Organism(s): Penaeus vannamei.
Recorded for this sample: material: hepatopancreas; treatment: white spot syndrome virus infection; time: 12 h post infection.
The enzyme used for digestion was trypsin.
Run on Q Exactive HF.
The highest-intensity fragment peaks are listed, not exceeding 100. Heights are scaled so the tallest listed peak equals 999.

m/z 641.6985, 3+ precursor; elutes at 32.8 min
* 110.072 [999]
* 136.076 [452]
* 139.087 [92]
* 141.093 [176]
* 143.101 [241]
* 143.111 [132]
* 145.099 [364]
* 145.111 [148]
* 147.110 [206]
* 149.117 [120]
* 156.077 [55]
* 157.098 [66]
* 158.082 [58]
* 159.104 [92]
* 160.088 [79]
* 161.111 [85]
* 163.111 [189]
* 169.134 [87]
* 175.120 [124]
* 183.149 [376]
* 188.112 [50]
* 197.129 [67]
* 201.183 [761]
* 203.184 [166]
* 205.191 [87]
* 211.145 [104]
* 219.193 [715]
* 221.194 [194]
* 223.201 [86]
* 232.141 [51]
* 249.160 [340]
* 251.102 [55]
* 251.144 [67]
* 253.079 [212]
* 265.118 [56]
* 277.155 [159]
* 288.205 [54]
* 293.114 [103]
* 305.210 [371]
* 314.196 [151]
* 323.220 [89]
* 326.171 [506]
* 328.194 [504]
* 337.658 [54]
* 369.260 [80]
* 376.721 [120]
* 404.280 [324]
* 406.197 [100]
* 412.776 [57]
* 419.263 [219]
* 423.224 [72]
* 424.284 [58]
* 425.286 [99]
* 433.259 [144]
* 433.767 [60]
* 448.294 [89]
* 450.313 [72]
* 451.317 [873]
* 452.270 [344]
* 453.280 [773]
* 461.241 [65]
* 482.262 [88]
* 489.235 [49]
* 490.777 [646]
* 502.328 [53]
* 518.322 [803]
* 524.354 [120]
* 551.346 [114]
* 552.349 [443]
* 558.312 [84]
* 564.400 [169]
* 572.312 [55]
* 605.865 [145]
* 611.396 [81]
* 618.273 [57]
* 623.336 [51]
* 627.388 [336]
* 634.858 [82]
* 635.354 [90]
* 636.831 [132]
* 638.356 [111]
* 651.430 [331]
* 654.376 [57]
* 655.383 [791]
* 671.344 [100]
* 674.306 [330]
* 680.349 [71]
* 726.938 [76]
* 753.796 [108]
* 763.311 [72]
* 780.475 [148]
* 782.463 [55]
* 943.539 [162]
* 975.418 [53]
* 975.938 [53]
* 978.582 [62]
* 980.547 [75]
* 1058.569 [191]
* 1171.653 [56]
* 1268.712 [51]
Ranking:
#1 [iTRAQ8plex]-VNHPLDYESIK[iTRAQ8plex] [99%]
Molecular formula: C73[13C]14H139N21[15N]2O25 | Precursor mass error: +0.7 ppm | Bond coverage: 10 of 10 | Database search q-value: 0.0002 | From protein: Cj-cadherin (C7M84_005469, A0A3R7SUQ8) | Position in protein: 732-742 | Taxon: Penaeus vannamei
Marked peaks: Imm-H at 110.072, Imm-Y at 136.076, int PL-CO at 183.149, int PL at 211.145, int YE-CO at 265.118, int YE at 293.114, whole tag at 305.210, int PLD at 326.171, b(3)++ at 328.194, b(4)++ at 376.721, b(1) at 404.280, b(5)++ at 433.259, y(1) at 451.317, b(6)-NH3++ at 482.262, int PLDY at 489.235, b(6)++ at 490.777, b(2) at 518.322, y(2) at 564.400, b(7)++ at 572.312, int PLDYE at 618.273, a(3) at 627.388, y(8)++ at 634.858, y(8)++ 13C at 635.354, b(8)++ at 636.831, b(3)-NH3 at 638.356, y(3) at 651.430, b(3) at 655.383, b(9)-H2O++ at 671.344, b(9)++ at 680.349, y(4) at 780.475, y(5) at 943.539, b(6) at 980.547, y(6) at 1058.569, y(7) at 1171.653, y(8) at 1268.712